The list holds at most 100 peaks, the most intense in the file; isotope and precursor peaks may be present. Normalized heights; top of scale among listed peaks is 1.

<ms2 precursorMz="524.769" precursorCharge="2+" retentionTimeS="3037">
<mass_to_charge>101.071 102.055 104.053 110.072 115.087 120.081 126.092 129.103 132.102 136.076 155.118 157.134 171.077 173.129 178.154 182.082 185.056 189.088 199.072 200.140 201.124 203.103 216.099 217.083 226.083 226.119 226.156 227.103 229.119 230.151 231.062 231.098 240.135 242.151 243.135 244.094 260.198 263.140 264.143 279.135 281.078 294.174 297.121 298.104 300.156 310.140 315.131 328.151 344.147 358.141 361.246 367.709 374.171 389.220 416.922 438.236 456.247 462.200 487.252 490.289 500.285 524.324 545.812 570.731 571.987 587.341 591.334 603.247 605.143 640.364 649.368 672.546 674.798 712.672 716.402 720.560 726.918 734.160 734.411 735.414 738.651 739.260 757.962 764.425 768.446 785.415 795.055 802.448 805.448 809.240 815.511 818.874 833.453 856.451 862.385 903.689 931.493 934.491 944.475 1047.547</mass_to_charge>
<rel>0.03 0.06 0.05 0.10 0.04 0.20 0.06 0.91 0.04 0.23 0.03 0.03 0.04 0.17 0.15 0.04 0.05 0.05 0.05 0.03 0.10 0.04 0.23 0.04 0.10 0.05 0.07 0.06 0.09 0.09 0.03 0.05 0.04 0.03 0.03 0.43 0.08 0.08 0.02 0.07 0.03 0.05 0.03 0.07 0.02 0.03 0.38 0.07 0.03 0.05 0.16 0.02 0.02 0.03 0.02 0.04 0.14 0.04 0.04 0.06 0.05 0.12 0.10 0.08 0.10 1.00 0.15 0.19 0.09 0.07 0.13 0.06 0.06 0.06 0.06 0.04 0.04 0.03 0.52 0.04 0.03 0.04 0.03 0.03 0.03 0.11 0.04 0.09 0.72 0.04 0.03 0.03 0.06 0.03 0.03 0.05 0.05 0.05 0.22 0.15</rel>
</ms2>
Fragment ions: 132.10 -> y1, 260.20 -> y2, 361.25 -> y3, 490.29 -> y4, 587.34 -> y5, 294.17 -> y5^2, 734.41 -> y6, 367.71 -> y6^2, 805.45 -> y7, 934.49 -> y8, 244.09 -> b2, 315.13 -> b3, 462.20 -> b4, 716.40 -> y6-H2O, 226.08 -> b2-H2O, 297.12 -> b3-H2O, 298.10 -> b3-NH3, 216.10 -> a2, 203.10 -> internal-ET-CO, 227.10 -> internal-PE, 230.15 -> internal-TK, 231.10 -> internal-ET, 310.14 -> internal-PET-H2O, 328.15 -> internal-PET, 374.17 -> internal-FPE, 456.25 -> internal-PETK, 102.06 -> immonium E, 120.08 -> immonium F, 735.41 -> y6 M+1
Possible sequences:
* NEAFPETKL | firm
Monoisotopic mass: 1047.5237 Da
Intensity explained: 47%
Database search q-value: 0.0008
From protein: ATP synthase peripheral stalk subunit d, mitochondrial (ATP5PD, O75947)
Location: 137-145
Observed mass: 1047.523 Da

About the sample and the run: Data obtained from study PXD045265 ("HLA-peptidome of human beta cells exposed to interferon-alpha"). Species sampled: Homo sapiens. HLA-I immunoprecipitation with W6/32 antibody, peptides eluted in 10% acetic acid, fractionated by RP-HPLC (odd/even pools), analysed on Ultimate 3000 RSLCnano with Fusion Lumos, C18 column, DDA, label-free. The sample: strain: ECN90 beta-cell line; material: pancreatic beta cells; treatment: interferon-alpha; fraction: even HPLC fractions pool. The experiment did not involve protease digestion of the sample.